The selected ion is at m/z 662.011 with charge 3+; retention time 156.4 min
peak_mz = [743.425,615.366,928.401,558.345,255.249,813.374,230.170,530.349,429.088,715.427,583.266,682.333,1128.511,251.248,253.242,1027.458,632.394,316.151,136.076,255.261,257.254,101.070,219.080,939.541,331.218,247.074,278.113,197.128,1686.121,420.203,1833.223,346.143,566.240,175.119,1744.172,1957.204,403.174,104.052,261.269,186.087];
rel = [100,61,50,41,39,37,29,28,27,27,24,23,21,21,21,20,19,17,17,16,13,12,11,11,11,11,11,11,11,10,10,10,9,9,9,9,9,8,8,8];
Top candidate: (+229.16)-TNIGQITVDMVYGGMR
Confidence: very strong
Mods: a TMT 6/10/11-plex tag on the N-terminus
Chemical formula: C82[13C]4H143N22[15N]O26S2
Theoretical neutral mass: 1983.0121 Da
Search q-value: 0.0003
Protein match: Citrate synthase (A0A3Q2GG68)
Location: 61-76
Interpreted peaks:
175.12 → y1
420.20 → y4
583.27 → y5
682.33 → y6
813.37 → y7
928.40 → y8
1128.51 → y10
331.22 → b1
558.35 → b3
615.37 → b4
743.43 → b5
403.17 → y4-NH3
566.24 → y5-NH3
939.54 → b7-H2O
530.35 → a3
715.43 → a5
186.09 → internal-GQ
219.08 → internal-DM-CO
247.07 → internal-DM
278.11 → internal-YGG
316.15 → internal-TVD
346.14 → internal-VDM
101.07 → Imm-Q
104.05 → Imm-M
136.08 → Imm-Y
230.17 → tag ion

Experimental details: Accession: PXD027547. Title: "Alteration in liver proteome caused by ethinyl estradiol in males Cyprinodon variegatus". The sample analysed here came from Cyprinodon variegatus. Conditions of this sample: run type: fraction series; material: liver; sex: male; TMT mix: 5 ethinyl estradiol 100 ng/L pools and 5 solvent control (DMSO) pools; time: 7 days exposure. Protein cleavage by trypsin. Acquisition was done on LTQ Orbitrap Elite.